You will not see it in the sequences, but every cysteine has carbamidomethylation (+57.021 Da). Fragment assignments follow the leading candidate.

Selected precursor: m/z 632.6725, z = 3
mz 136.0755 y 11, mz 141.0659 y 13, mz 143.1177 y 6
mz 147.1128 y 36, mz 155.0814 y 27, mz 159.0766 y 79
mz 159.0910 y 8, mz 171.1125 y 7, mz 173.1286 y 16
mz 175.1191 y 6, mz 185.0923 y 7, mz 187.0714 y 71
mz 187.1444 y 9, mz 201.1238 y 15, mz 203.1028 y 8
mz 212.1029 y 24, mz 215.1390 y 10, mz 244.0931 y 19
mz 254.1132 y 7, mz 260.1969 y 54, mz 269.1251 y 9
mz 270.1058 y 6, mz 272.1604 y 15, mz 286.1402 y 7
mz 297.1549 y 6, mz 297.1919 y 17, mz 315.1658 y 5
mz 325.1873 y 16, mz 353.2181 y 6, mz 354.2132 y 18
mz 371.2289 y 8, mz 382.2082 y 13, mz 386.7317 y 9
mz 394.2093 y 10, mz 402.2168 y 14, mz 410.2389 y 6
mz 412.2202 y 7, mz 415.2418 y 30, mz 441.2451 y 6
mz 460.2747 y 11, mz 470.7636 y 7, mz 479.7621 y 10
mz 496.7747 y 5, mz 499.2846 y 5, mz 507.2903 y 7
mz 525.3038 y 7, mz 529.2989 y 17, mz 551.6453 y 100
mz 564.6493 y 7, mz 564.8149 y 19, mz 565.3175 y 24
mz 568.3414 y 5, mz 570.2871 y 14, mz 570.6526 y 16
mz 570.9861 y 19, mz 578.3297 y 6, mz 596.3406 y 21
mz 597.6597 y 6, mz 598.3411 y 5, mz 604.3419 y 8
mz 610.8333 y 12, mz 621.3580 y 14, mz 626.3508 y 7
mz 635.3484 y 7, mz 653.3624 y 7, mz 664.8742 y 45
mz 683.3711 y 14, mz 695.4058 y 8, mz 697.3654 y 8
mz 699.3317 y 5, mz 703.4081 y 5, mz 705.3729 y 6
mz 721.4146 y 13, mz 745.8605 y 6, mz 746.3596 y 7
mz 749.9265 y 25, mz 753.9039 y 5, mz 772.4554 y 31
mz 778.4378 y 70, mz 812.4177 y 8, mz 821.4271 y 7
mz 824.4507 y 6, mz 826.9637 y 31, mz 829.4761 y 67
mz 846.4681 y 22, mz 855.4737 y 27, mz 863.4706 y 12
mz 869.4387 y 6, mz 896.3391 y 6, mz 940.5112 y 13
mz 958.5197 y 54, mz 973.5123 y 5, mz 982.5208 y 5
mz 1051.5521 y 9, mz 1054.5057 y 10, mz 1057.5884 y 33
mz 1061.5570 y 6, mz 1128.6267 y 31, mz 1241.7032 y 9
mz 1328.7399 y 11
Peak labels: internal GL-CO = 143.1177, y(1) = 147.1128, internal GP = 155.0814, a(2) = 159.0766, internal GL = 171.1125, internal LS-CO = 173.1286, internal PS = 185.0923, b(2) = 187.0714, internal LS = 201.1238, internal GPG = 212.1029, b(3) = 244.0931, y(2) = 260.1969, internal GPGG = 269.1251, internal SLA = 272.1604, internal VEG = 286.1402, internal GGLS = 315.1658, internal PGGL = 325.1873, y(3)-H2O = 371.2289, y(7)(2+) = 386.7317, internal PGGLS = 412.2202, y(8)(2+) = 415.2418, y(4) = 460.2747, y(9)(2+) = 479.7621, internal PGGLSL = 525.3038, y(10)(2+) = 529.2989, y(17)(3+) = 551.6453, y(11)(2+) = 564.8149, y(11)(2+) isotope = 565.3175, y(18)(3+) = 570.6526, y(18)(3+) isotope = 570.9861, y(12)(2+) = 621.3580, internal PSKAEI = 626.3508, y(13)(2+) = 664.8742, y(14)(2+) = 721.4146, y(15)(2+) = 749.9265, y(7) = 772.4554, y(16)(2+) = 778.4378, y(17)(2+) = 826.9637, y(8) = 829.4761, y(18)-H2O(2+) = 846.4681, y(18)(2+) = 855.4737, y(9)-H2O = 940.5112, y(9) = 958.5197, y(10) = 1057.5884, y(11) = 1128.6267, y(12) = 1241.7032, y(13) = 1328.7399
ID: DAGPGGLSLAVEGPSKAEIK
Probability correct: 0.99
Mods: none
Calculated mass: 1895.0000 Da
Mass error: -2.3 ppm
Share of listed intensity explained: 73%
Cleavages seen: 15 of 19
Taxon: Nematostella vectensis

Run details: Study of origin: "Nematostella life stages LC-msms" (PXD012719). The sample under study is from Nematostella vectensis. The digestion used trypsin. Setup: Q Exactive, HCD.